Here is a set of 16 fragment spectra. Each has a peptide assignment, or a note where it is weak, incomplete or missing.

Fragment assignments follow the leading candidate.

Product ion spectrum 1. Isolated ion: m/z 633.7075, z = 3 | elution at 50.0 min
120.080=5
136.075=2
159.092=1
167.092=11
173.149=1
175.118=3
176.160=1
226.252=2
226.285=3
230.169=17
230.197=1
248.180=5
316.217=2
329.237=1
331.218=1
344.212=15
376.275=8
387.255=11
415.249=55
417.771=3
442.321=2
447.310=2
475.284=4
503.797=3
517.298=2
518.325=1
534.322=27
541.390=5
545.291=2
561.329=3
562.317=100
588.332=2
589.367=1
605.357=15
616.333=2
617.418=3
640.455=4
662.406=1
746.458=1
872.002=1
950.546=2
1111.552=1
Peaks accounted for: 120.080 (immonium F), 230.169 (intact tag), 329.237 (b1), 376.275 (y1), 417.771 (b5++), 442.321 (b2), 447.310 (y2), 475.284 (b6++), 503.797 (b7++), 541.390 (b3), 617.418 (y4), 640.455 (b4), 746.458 (y5), 950.546 (y7)
Peptide matches:
#1 (tmt)-VLVVH(cam)DGFEGLAK(tmt) | about even

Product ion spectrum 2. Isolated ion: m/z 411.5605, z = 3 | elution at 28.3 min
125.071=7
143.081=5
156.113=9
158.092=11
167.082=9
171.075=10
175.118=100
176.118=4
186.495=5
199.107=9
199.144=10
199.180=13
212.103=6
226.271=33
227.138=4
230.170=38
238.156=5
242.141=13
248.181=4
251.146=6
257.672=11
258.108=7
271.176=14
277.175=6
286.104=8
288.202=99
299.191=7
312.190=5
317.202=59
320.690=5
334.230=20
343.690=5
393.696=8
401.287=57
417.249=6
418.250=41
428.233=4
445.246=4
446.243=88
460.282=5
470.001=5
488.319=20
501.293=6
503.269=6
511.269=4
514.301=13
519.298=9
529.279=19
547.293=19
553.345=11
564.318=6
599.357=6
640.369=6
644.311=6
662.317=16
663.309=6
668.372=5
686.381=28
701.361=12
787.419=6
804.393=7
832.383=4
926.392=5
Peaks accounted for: 143.081 (internal-T(-h2o)S-CO), 158.092 (y1-NH3), 171.075 (internal-T(-h2o)S), 175.118 (y1), 230.170 (intact tag), 271.176 (y2-NH3), 277.175 (y5-H2O++), 286.104 (internal-DT(-h2o)S), 288.202 (y2), 317.202 (b1), 343.690 (y6++), 401.287 (y3), 418.250 (a2), 428.233 (b2-H2O), 446.243 (b2), 488.319 (y4), 519.298 (a3), 529.279 (b3-H2O), 547.293 (b3), 553.345 (y5-H2O), 644.311 (b4-H2O), 662.317 (b4), 668.372 (y6-H2O), 686.381 (y6), 787.419 (y7), 804.393 (a6), 832.383 (b6)
Peptide matches:
#1 (tmt)-SETDT(-h2o)SLIR | highly likely

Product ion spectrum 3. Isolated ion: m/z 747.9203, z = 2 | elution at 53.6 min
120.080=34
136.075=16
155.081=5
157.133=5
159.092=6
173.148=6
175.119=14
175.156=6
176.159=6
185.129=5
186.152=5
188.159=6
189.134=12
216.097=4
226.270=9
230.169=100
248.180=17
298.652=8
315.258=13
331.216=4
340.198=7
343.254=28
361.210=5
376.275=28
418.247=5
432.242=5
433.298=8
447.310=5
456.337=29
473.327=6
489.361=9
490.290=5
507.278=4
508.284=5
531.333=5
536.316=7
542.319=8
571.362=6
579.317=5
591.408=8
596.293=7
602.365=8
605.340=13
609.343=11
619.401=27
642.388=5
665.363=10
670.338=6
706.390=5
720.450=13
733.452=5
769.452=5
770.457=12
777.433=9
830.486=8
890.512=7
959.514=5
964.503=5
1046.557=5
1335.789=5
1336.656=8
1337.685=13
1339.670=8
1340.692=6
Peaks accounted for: 120.080 (immonium F), 189.134 (y1), 230.169 (intact tag), 331.216 (b1), 418.247 (b2), 531.333 (b3), 536.316 (y4), 602.365 (b4), 665.363 (y5), 830.486 (b6), 959.514 (b7), 964.503 (y8), 1046.557 (b8)
Peptide matches:
#1 (tmt)-TSLALDESLFR(me) | more likely than not

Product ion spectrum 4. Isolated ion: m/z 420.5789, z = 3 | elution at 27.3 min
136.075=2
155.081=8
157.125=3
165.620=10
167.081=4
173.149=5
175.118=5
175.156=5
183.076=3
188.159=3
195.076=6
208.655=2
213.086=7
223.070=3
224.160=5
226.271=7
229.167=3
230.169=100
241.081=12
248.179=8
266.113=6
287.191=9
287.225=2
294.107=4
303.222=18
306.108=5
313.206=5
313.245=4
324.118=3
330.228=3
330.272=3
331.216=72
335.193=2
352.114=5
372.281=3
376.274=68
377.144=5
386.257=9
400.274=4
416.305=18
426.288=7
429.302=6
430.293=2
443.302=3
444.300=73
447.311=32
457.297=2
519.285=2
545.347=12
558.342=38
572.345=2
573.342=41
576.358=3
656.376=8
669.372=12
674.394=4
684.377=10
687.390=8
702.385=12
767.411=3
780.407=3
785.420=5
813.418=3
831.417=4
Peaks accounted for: 155.081 (internal-E(-h2o)A-CO), 183.076 (internal-E(-h2o)A), 213.086 (internal-EE(-h2o)-CO), 223.070 (internal-EE(-h2o)-H2O), 224.160 (y2++), 230.169 (intact tag), 241.081 (internal-EE(-h2o)), 303.222 (a1), 331.216 (b1), 335.193 (y4-H2O++), 376.274 (y1), 416.305 (a2), 426.288 (b2-H2O), 429.302 (y2-H2O), 444.300 (b2), 447.311 (y2), 545.347 (a3), 558.342 (y3), 573.342 (b3), 669.372 (y4-H2O), 674.394 (a4), 684.377 (b4-H2O), 687.390 (y4), 702.385 (b4), 785.420 (a5), 813.418 (b5)
Peptide matches:
#1 (tmt)-TLEEE(-h2o)AK(tmt) | more likely than not
#2 (tmt)-TLEE(-h2o)EAK(tmt) | less likely

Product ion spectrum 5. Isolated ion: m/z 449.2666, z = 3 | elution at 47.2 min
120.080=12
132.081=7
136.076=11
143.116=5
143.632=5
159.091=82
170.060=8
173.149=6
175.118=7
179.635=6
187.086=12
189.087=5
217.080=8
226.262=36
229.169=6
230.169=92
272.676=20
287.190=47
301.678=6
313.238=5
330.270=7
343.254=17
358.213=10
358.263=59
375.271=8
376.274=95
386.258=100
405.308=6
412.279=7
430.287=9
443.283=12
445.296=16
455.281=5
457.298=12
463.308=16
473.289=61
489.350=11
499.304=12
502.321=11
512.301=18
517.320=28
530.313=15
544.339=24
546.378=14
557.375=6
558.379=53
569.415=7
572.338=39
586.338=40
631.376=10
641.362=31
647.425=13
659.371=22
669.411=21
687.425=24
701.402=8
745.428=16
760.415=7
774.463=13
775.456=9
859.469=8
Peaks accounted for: 159.091 (immonium W), 189.087 (internal-SE-CO), 217.080 (internal-SE), 230.169 (intact tag), 287.190 (b1), 358.263 (a2), 376.274 (y1), 386.258 (b2), 445.296 (y2), 530.313 (y7++), 544.339 (a3), 558.379 (y3), 572.338 (b3), 631.376 (a4), 641.362 (b4-H2O), 659.371 (b4), 669.411 (y4-H2O), 687.425 (y4), 774.463 (y5)
Peptide matches:
#1 (tmt)-GVWSELS(-h2o)K(tmt) | more likely than not

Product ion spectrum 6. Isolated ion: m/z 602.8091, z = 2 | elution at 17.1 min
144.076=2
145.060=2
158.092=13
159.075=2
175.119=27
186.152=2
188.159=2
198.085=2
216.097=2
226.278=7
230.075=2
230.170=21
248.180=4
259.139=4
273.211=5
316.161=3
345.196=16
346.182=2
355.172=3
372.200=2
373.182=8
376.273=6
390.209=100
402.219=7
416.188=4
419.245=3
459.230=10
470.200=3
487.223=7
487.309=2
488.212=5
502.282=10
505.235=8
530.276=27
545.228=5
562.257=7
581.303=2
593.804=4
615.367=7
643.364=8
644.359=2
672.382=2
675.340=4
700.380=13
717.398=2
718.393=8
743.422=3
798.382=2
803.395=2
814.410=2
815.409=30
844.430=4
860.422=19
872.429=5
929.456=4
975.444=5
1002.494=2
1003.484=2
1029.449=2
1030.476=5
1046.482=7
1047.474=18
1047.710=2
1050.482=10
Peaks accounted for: 158.092 (y1-NH3), 159.075 (internal-GT), 175.119 (y1), 198.085 (internal-GGT-H2O), 216.097 (internal-GGT), 230.075 (internal-GN(deam)G), 230.170 (intact tag), 259.139 (y2-NH3), 316.161 (y3-NH3), 345.196 (b1), 372.200 (y4-H2O), 373.182 (y4-NH3), 390.209 (y4), 402.219 (b2), 487.223 (y5-H2O), 488.212 (y5-NH3), 502.282 (a3), 505.235 (y5), 530.276 (b3), 545.228 (y6-NH3), 562.257 (y6), 593.804 (p-H2O++), 615.367 (a4), 643.364 (b4), 672.382 (a5), 675.340 (y7), 700.380 (b5), 798.382 (b6-NH3), 803.395 (y8), 815.409 (b6), 844.430 (a7), 860.422 (y9), 872.429 (b7), 929.456 (b8)
Peptide matches:
#1 (tmt)-DGQLGN(deam)GGTR | almost certain

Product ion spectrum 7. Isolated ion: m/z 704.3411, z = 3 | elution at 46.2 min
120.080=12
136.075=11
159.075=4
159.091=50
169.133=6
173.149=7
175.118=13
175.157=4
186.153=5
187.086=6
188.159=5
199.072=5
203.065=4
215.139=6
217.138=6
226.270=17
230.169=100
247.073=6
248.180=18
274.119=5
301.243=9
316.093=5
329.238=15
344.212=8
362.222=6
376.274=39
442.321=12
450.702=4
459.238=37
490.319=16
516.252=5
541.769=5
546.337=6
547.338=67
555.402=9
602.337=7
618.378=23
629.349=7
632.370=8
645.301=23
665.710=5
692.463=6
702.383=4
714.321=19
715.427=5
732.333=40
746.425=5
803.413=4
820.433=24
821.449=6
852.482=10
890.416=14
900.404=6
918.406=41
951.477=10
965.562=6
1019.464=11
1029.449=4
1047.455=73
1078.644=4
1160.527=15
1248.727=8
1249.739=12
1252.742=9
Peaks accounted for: 159.075 (internal-SA), 159.091 (immonium W), 203.065 (internal-DS), 230.169 (intact tag), 247.073 (internal-MD), 274.119 (internal-SW), 344.212 (b1), 376.274 (y1), 459.238 (b2), 490.319 (y2), 547.338 (y3), 618.378 (y4), 645.301 (b4), 714.321 (b5-H2O), 732.333 (b5), 803.413 (y6-NH3), 820.433 (y6), 890.416 (a6), 900.404 (b6-H2O), 918.406 (b6), 951.477 (y7), 1019.464 (a7), 1029.449 (b7-H2O), 1047.455 (b7), 1160.527 (b8)
Peptide matches:
#1 (tmt)-NN(deam)GESWELMDSAGNK(tmt) | almost certain

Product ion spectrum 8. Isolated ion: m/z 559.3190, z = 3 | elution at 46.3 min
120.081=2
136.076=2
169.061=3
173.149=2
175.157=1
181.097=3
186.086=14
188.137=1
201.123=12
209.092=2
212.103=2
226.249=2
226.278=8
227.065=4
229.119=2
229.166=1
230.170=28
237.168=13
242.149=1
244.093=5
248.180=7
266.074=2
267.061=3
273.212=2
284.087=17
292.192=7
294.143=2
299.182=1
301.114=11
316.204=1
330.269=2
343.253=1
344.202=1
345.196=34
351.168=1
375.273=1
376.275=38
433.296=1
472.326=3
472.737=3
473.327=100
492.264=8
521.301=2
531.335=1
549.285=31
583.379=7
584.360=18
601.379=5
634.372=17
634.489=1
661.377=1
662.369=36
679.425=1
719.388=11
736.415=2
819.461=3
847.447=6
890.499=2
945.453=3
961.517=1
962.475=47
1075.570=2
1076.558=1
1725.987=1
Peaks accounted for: 120.081 (immonium F), 186.086 (internal-GQ), 201.123 (internal-DI-CO), 229.119 (internal-DI), 230.170 (intact tag), 237.168 (y2++), 242.149 (internal-IQ), 244.093 (internal-QD), 301.114 (internal-GQD), 345.196 (b1), 376.275 (y1), 473.327 (y2), 492.264 (b2), 549.285 (b3), 583.379 (y3-H2O), 584.360 (y3-NH3), 634.372 (a4), 662.369 (b4), 719.388 (b5), 847.447 (b6), 945.453 (b7-NH3), 962.475 (b7)
Peptide matches:
#1 (tmt)-N(deam)FGIGQDIQPK(tmt) | almost certain

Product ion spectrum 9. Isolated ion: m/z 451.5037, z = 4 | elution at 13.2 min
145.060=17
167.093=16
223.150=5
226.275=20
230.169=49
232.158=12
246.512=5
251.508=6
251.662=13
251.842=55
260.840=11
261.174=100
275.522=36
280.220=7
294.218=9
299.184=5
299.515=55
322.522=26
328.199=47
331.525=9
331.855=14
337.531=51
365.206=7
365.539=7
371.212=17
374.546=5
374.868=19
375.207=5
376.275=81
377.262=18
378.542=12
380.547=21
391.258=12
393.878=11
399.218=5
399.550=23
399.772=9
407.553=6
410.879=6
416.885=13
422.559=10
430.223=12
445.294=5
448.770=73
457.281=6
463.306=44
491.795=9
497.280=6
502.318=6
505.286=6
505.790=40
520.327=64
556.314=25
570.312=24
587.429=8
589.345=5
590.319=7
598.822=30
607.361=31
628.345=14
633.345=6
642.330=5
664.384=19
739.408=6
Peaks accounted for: 145.060 (internal-GS), 223.150 (y2-H2O++), 230.169 (intact tag), 232.158 (y2++), 251.662 (y3-H2O++), 261.174 (b2+++), 294.218 (b1++), 299.515 (b3+++), 337.531 (b4+++), 376.275 (y1), 380.547 (b5+++), 391.258 (b2++), 399.550 (b6+++), 445.294 (y2-H2O), 448.770 (b3++), 463.306 (y2), 497.280 (b4-NH3++), 502.318 (y3-H2O), 505.790 (b4++), 520.327 (y3), 570.312 (b5++), 587.429 (b1), 589.345 (y4-H2O), 590.319 (b6-NH3++), 598.822 (b6++), 607.361 (y4), 633.345 (b7-H2O++), 642.330 (b7++), 664.384 (y5)
Peptide matches:
#1 (tmt)-K(tmt)H(cam)DNEGSGSK(tmt) | more likely than not

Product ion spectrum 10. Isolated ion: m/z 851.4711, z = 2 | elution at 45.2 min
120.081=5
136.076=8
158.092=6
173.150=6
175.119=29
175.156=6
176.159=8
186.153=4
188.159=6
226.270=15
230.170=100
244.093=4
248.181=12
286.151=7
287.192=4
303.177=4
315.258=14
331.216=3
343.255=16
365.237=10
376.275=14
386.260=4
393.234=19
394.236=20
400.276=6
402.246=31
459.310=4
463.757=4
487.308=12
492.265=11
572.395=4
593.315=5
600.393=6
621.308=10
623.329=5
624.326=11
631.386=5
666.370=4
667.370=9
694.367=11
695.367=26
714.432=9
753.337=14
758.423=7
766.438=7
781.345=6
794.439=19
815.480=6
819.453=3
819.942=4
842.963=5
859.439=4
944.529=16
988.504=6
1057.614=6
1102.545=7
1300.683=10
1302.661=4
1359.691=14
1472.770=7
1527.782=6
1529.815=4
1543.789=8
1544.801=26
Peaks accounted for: 158.092 (y1-NH3), 175.119 (y1), 230.170 (intact tag), 286.151 (y2-NH3), 303.177 (y2), 315.258 (a1), 343.255 (b1), 400.276 (b2), 402.246 (y3), 459.310 (a3), 487.308 (b3), 572.395 (a4), 600.393 (b4), 714.432 (b5), 758.423 (y6), 815.480 (b6), 842.963 (p-NH3++), 944.529 (b7), 988.504 (y8), 1057.614 (b8), 1102.545 (y9), 1300.683 (b10), 1302.661 (y11), 1359.691 (y12)
Peptide matches:
#1 (tmt)-LGSINTELQDVQR | almost certain

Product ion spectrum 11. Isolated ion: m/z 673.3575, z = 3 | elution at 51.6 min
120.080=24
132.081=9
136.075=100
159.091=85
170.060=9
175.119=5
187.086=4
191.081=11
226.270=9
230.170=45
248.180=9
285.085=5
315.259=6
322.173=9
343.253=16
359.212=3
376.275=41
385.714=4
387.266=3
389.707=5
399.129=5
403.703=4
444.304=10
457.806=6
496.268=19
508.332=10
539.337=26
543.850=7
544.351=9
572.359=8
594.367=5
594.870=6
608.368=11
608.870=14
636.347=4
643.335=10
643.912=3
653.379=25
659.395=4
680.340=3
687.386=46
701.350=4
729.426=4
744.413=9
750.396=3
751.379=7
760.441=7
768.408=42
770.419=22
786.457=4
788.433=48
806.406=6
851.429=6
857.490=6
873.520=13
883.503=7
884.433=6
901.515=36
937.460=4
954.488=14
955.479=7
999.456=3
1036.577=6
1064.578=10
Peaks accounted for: 136.075 (immonium Y), 159.091 (immonium W), 230.170 (intact tag), 315.259 (a1), 343.253 (b1), 376.275 (y1), 444.304 (b2), 539.337 (y2), 572.359 (b3), 636.347 (y3-NH3), 653.379 (y3), 659.395 (a4), 687.386 (b4), 750.396 (y4-H2O), 751.379 (y4-NH3), 760.441 (a5), 768.408 (y4), 770.419 (b5-H2O), 788.433 (b5), 873.520 (a6), 883.503 (b6-H2O), 901.515 (b6), 937.460 (y5-NH3), 954.488 (y5), 1064.578 (b7)
Peptide matches:
#1 (tmt)-ITQDTLYWN(deam)NYK(tmt) | almost certain

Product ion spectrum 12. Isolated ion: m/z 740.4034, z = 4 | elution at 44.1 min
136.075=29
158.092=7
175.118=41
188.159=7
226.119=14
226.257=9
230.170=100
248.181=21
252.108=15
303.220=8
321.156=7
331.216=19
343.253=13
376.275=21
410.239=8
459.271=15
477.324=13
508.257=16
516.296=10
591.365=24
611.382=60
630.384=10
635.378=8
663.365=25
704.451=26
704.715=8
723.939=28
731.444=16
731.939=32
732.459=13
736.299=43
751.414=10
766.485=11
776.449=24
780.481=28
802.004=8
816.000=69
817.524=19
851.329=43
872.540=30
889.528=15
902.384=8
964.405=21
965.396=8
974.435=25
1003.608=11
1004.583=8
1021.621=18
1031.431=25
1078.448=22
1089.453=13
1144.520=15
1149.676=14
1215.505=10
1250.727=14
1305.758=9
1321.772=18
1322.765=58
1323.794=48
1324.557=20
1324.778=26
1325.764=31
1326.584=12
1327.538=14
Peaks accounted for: 136.075 (immonium Y), 158.092 (y1-NH3), 175.118 (y1), 230.170 (intact tag), 343.253 (b1), 410.239 (internal-PQLA), 611.382 (b7++), 723.939 (b9++), 736.299 (y6), 751.414 (b5), 780.481 (b10++), 816.000 (b11++), 851.329 (y7), 872.540 (b12++), 964.405 (y8), 1078.448 (y9), 1215.505 (y10)
Peptide matches:
#1 (tmt)-IYSGTIK(tmt)PQLAIHNIN(deam)GNC(cam)TER | almost certain

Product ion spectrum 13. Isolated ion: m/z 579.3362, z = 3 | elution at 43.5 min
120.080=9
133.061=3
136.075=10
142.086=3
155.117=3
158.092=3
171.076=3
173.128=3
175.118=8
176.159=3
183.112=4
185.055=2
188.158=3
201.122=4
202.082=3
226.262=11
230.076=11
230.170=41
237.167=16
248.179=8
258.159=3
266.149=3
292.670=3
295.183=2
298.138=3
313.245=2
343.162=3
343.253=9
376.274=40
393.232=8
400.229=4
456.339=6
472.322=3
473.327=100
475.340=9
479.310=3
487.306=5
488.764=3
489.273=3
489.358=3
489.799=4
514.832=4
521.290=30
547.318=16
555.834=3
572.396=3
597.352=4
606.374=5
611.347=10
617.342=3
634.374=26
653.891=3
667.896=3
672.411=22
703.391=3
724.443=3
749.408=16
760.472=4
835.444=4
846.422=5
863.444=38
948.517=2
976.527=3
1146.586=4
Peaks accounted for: 136.075 (immonium Y), 173.128 (internal-IS-CO), 183.112 (internal-IS-H2O), 201.122 (internal-IS), 202.082 (internal-N(deam)N-CO), 230.076 (internal-N(deam)N), 230.170 (intact tag), 237.167 (y2++), 343.162 (internal-IN(deam)N), 376.274 (y1), 393.232 (b1), 473.327 (y2), 521.290 (b2), 572.396 (y3), 606.374 (a3), 617.342 (b3-NH3), 634.374 (b3), 760.472 (y5), 835.444 (a5), 846.422 (b5-NH3), 863.444 (b5), 976.527 (b6), 1146.586 (b8-H2O)
Peptide matches:
#1 (tmt)-YQIN(deam)NISTVPK(tmt) | highly likely
#2 (tmt)-YQINN(deam)ISTVPK(tmt) | less likely

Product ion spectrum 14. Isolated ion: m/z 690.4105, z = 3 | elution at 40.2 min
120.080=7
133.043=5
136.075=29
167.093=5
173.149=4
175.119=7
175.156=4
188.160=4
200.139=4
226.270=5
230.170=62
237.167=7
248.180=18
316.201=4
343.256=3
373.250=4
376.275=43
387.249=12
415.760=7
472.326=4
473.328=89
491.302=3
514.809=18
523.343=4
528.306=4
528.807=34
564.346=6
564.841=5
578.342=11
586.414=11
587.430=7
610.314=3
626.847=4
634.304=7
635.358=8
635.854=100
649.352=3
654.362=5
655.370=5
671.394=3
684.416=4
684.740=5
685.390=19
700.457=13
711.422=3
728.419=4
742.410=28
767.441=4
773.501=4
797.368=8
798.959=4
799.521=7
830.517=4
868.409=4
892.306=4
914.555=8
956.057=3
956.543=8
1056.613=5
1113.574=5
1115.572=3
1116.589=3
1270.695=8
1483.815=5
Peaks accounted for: 230.170 (intact tag), 237.167 (y2++), 376.275 (y1), 387.249 (b3++), 415.760 (b4++), 473.328 (y2), 528.807 (b6++), 578.342 (b7++), 586.414 (y3), 587.430 (b1), 626.847 (b8-H2O++), 635.854 (b8++), 684.416 (p-H2O+++), 684.740 (p-NH3+++), 685.390 (b9++), 700.457 (y4), 742.410 (b10++), 773.501 (b3), 798.959 (b11++), 799.521 (y5), 830.517 (b4), 914.555 (y6), 1056.613 (b6), 1270.695 (b8), 1483.815 (b10)
Peptide matches:
#1 (tmt)-K(tmt)GEGPEVDVNLPK(tmt) | almost certain

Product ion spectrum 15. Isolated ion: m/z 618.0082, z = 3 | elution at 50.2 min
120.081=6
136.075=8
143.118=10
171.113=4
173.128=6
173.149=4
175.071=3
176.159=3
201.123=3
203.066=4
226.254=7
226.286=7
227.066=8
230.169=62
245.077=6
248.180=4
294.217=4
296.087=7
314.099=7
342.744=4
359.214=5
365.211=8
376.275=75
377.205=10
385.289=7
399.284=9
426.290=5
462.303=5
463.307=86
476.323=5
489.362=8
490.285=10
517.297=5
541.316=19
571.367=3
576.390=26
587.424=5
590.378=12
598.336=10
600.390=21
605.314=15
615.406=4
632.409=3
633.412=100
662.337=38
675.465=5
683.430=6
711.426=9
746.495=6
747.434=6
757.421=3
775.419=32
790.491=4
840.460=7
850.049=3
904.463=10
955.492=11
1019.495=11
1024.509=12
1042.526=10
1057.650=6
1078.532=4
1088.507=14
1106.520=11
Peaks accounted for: 143.118 (internal-GL-CO), 171.113 (internal-GL), 173.128 (internal-SI-CO), 175.071 (internal-DS-CO), 201.123 (internal-SI), 203.066 (internal-DS), 227.066 (internal-ED-H2O), 230.169 (intact tag), 245.077 (internal-ED), 376.275 (y1), 377.205 (b1), 426.290 (b2-CH4SO), 463.307 (y2), 490.285 (b2), 541.316 (b3-CH4SO), 576.390 (y3), 598.336 (b4-CH4SO), 605.314 (b3), 615.406 (y4-H2O), 633.412 (y4), 662.337 (b4), 711.426 (b5-CH4SO), 746.495 (y5), 775.419 (b5), 840.460 (b6-CH4SO), 904.463 (b6), 955.492 (b7-CH4SO), 1019.495 (b7), 1042.526 (b8-CH4SO), 1078.532 (a8), 1088.507 (b8-H2O), 1106.520 (b8)
Peptide matches:
#1 (tmt)-M(ox)LN(deam)GLEDSIGLSK(tmt) | almost certain

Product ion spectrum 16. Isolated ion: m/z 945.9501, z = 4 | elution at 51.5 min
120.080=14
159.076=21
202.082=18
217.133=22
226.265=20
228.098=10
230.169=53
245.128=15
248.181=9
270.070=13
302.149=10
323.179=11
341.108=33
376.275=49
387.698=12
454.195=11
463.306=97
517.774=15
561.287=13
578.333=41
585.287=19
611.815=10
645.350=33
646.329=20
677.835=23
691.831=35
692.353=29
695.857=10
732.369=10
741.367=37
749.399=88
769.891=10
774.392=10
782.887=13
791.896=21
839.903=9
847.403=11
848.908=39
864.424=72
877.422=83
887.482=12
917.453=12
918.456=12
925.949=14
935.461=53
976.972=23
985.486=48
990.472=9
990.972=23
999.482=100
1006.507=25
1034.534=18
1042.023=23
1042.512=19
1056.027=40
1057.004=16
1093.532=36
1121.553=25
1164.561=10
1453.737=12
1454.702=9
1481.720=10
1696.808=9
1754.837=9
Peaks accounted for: 120.080 (immonium F), 159.076 (internal-SA), 202.082 (internal-SN), 217.133 (internal-PF-CO), 230.169 (intact tag), 245.128 (internal-PF), 302.149 (internal-GPF), 323.179 (b4++), 376.275 (y1), 387.698 (b5++), 463.306 (y2), 517.774 (b7++), 561.287 (b8++), 578.333 (y3), 611.815 (b9++), 645.350 (b4), 691.831 (b10++), 732.369 (y5-NH3), 741.367 (b11++), 749.399 (y5), 774.392 (b5), 782.887 (b12-H2O++), 791.896 (b12++), 839.903 (b13-H2O++), 847.403 (y6-NH3), 848.908 (b13++), 864.424 (y6), 877.422 (b14++), 887.482 (b6), 917.453 (y7-H2O), 918.456 (y7-H2O 13C), 925.949 (b15++), 935.461 (y7), 990.472 (b16-H2O++), 990.972 (b16-NH3++), 999.482 (b16++), 1006.507 (y8), 1034.534 (b7), 1056.027 (b17++), 1093.532 (y9), 1121.553 (b18++), 1164.561 (y10), 1453.737 (a11), 1481.720 (b11), 1696.808 (b13)
Peptide matches:
#1 (tmt)-RGSDELFSTC(cam)VTNGPFIMSSNSASAAN(deam)GNDSK(tmt) | almost certain

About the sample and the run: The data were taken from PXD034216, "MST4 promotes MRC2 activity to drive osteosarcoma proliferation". Origin (species): Homo sapiens. Experimental condition: strain: SaOS-2; material: osteosarcoma cells; tmt mix: MST4 overexpression and empty vector control, three replicates each. Proteins were cut into peptides with trypsin. Note that the data were acquired on Orbitrap Fusion with HCD fragmentation.